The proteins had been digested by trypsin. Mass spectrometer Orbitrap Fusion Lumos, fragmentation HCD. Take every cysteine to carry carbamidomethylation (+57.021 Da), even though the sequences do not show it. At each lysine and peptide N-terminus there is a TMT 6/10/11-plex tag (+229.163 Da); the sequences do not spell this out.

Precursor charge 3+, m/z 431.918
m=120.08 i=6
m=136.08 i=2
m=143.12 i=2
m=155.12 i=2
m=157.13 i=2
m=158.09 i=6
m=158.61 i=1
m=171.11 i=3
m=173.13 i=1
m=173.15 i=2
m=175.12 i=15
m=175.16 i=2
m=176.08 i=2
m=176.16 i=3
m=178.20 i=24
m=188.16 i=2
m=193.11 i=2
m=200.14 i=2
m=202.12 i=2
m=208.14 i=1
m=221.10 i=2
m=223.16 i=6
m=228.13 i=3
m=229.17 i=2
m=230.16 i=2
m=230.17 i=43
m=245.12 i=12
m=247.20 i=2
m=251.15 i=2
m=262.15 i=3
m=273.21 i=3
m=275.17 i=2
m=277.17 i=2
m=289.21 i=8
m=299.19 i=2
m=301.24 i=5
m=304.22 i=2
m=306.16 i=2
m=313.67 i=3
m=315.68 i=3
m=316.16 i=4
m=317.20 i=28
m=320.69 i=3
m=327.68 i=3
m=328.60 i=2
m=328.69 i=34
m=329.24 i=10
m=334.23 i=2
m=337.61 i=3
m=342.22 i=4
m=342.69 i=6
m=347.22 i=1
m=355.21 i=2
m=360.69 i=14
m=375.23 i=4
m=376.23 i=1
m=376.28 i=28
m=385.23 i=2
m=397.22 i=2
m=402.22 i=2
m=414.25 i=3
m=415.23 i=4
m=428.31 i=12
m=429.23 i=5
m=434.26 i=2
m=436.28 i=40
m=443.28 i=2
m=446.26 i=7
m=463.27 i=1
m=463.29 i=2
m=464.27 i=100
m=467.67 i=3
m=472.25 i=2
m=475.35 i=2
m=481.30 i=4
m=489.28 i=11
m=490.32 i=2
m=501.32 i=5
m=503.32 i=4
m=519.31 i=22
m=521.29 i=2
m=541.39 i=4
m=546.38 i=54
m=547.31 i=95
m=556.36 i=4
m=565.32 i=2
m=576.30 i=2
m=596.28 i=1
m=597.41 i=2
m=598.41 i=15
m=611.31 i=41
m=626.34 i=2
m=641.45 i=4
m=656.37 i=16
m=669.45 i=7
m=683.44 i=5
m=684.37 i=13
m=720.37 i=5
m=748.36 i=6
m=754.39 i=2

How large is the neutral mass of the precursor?
It is 1292.732 Da, since (m/z − 1.00728) × 3 gives that value.

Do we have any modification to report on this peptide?
Yes, it bears oxidation on M3.

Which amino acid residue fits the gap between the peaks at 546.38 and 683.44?
Taking the difference yields 137.06, in agreement with histidine (H), residue mass 137.06.

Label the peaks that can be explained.
y(1) +K 376.28
y(3) +IG 546.38
y(4) +H 683.44
y(4)++ 342.22
y(6)++ +FM[Oxidation] 489.28
b(1) +S 317.20
b(2) +F 464.27
b(3) +M[Oxidation] 611.31
b(4) +H 748.36
b(2)-H2O 446.26
b(3)-CH4SO 547.31
b(4)-CH4SO 684.37
a(1) 289.21
a(2) 436.28
a(4) 720.37
imm(F) 120.08
intact tag 230.17

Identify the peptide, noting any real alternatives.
{"SFM[Oxidation]HIGK": 0.98}

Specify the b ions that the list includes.
b1, b2, b3 and b4.

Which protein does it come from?
GDP-mannose 4,6 dehydratase (Gmds, Q8K0C9), residues 288 to 294.

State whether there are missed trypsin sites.
Missed sites: 0.